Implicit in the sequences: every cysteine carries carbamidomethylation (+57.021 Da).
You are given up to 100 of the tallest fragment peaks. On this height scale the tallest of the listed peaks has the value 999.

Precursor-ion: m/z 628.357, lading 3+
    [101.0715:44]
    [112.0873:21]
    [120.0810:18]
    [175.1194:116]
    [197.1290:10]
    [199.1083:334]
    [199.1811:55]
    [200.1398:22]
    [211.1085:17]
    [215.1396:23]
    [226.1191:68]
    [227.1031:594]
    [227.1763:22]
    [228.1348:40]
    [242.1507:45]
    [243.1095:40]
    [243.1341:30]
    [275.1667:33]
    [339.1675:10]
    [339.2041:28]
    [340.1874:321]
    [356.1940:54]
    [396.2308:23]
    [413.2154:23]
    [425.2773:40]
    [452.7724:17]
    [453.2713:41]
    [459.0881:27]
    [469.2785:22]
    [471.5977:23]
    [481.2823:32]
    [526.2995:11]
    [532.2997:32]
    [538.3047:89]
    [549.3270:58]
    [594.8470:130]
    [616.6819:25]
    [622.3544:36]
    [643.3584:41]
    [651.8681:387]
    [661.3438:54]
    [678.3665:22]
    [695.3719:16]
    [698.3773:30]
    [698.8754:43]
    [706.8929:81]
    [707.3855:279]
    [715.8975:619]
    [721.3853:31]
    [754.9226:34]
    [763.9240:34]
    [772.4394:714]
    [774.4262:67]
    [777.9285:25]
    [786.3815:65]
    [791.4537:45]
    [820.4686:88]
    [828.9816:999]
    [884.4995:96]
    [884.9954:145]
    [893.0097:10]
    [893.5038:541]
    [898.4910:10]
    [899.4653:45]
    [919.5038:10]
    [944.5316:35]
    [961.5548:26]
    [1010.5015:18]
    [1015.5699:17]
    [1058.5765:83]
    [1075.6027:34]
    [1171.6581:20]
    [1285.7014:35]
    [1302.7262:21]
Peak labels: [(175.1194, "y1 +R"), (549.3270, "y4 +AFR"), (275.1667, "y4²⁺"), (678.3665, "y5 +E"), (791.4537, "y6 +I"), (396.2308, "y6²⁺"), (452.7724, "y7²⁺ +I"), (961.5548, "y8 +G"), (481.2823, "y8²⁺"), (1075.6027, "y9 +N"), (538.3047, "y9²⁺"), (594.8470, "y10²⁺ +I"), (1302.7262, "y11 +N"), (651.8681, "y11²⁺"), (715.8975, "y12²⁺ +Q"), (772.4394, "y13²⁺ +L"), (828.9816, "y14²⁺ +L"), (893.5038, "y15²⁺ +Q(+0.98)"), (227.1031, "b2 +PQ(+0.98)"), (340.1874, "b3 +L"), (453.2713, "b4 +L"), (695.3719, "b6 +QN"), (532.2997, "y4-NH3"), (661.3438, "y5-NH3"), (774.4262, "y6-NH3"), (944.5316, "y8-NH3"), (1058.5765, "y9-NH3"), (1171.6581, "y10-NH3"), (1285.7014, "y11-NH3"), (643.3584, "y11-NH3²⁺"), (706.8929, "y12-H2O²⁺"), (707.3855, "y12-NH3²⁺"), (763.9240, "y13-NH3²⁺"), (820.4686, "y14-NH3²⁺"), (884.4995, "y15-H2O²⁺"), (884.9954, "y15-NH3²⁺"), (199.1083, "a2"), (425.2773, "a4"), (622.3544, "precursor-H2O³⁺"), (199.1811, "int. LL-CO"), (200.1398, "int. NI-CO"), (215.1396, "int. Q(+0.98)L-CO"), (227.1763, "int. LL"), (228.1348, "int. NI"), (242.1507, "int. LQ"), (243.1095, "int. QN"), (243.1341, "int. Q(+0.98)L"), (356.1940, "int. LQN"), (469.2785, "int. LLQN"), (101.0715, "imm Q"), (112.0873, "imm R-NH3"), (120.0810, "imm F")]
Plausible peptides:
* PQ(+0.98)LLQNINGIIEAFRR (99%)
Modifications: deamidation on Q2; Molecular formula: C84H139N25O24; Matched intensity: 92%; Bond coverage: 13 of 15; Source protein: Cornulin (CRNN, Q9UBG3); Position in protein: 2-17; Protein's organism: Homo sapiens; Order not shown by the fragments: A13-R15

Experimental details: Organism: Homo sapiens. Sample details: material: stimulated saliva; extract: LysC and trypsin digest; method: nano-LC C18 reversed phase, Q Exactive HF, top12 DDA HCD. Digest: trypsin. Fragmentation was done with HCD.